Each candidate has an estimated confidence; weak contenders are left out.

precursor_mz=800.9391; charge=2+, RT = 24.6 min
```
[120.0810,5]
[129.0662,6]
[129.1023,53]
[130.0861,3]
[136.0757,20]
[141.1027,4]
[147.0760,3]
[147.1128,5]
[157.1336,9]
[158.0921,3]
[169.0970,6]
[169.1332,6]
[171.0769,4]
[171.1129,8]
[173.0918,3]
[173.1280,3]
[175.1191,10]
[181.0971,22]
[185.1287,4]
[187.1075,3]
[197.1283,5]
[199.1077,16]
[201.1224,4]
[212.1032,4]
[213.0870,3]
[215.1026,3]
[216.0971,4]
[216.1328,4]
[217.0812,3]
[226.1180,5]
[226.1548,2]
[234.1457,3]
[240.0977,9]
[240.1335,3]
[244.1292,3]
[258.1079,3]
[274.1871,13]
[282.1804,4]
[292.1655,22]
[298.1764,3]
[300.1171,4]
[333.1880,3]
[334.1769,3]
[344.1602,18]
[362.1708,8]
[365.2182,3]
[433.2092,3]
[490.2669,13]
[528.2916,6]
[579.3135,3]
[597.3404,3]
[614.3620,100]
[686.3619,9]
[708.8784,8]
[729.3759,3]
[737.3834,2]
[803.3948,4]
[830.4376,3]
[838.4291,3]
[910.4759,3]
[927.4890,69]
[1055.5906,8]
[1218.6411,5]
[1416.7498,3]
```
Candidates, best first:
#1 ALPTYKPTDPAIASR | very strong
Monoisotopic mass: 1599.8621 Da
Explained intensity: 66%
Cleavages seen: 9 of 14
Neutral mass: 1599.864 Da
Order not shown by the fragments: A1-L2, T8-D9, P10-I12, A13-S14
Ions assigned: 175.1191: y1, 333.1880: y3, 614.3620: y6, 830.4376: y8, 927.4890: y9, 1055.5906: y10, 528.2916: y10 2+, 1218.6411: y11, 1416.7498: y13, 708.8784: y13 2+, 185.1287: b2, 282.1804: b3, 158.0921: y1-NH3, 597.3404: y6-NH3, 365.2182: b4-H2O, 157.1336: a2, 141.1027: internal PA-CO, 169.0970: internal PA, 171.1129: internal PT-CO, 181.0971: internal PT-H2O, 199.1077: internal PT, 213.0870: internal DP, 217.0812: internal TD, 226.1548: internal KP, 292.1655: internal YK, 344.1602: internal PTY-H2O, 362.1708: internal PTY, 490.2669: internal PTYK, 136.0757: imm. Y

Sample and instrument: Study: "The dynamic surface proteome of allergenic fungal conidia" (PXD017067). Sample details: organism: Alternaria alternata; material: resting conidia. Peptides were generated by digestion with trypsin. Instrument | Q Exactive.